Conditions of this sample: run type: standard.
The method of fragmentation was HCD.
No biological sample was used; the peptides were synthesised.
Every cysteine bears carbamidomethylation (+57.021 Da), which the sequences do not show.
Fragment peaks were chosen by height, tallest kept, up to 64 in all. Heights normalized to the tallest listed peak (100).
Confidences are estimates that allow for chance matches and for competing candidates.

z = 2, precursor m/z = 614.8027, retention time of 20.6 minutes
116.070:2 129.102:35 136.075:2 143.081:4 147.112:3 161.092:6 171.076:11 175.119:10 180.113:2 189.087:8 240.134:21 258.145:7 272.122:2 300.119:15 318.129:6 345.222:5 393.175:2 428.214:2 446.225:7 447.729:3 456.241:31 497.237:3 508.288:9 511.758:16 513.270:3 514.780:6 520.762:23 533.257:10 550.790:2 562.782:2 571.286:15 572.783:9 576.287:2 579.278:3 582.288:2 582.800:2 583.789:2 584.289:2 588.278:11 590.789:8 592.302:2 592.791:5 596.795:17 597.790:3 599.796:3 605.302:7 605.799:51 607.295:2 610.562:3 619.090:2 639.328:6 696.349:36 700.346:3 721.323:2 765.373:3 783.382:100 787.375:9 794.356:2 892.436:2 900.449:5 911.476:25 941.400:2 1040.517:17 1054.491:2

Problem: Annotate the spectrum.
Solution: [(175.12, "y1"), (345.22, "y3"), (508.29, "y4"), (639.33, "y5"), (696.35, "y6"), (783.38, "y7"), (911.48, "y8"), (456.24, "y8++"), (1040.52, "y9"), (520.76, "y9++"), (571.29, "y10++"), (189.09, "b2"), (318.13, "b3"), (446.23, "b4"), (533.26, "b5"), (721.32, "b7"), (941.40, "b9"), (1054.49, "b10"), (765.37, "y7-H2O"), (447.73, "y8-NH3++"), (511.76, "y9-H2O++"), (171.08, "b2-H2O"), (300.12, "b3-H2O"), (428.21, "b4-H2O"), (161.09, "a2"), (605.80, "parent-H2O++"), (240.13, "int. EK-H2O"), (258.15, "int. EK"), (136.08, "imm Y")]

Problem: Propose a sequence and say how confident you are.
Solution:
* STEKSGMYGIR (0.99)

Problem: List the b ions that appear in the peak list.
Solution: b2, b3, b4, b5, b7, b9 and b10.

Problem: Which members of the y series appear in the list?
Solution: y1, y3, y4, y5, y6, y7, y8, y9 and y10.

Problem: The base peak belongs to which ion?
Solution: Ion: y7. m/z: 783.382. Corresponds to the last 7 residues (SGMYGIR), charge 1+.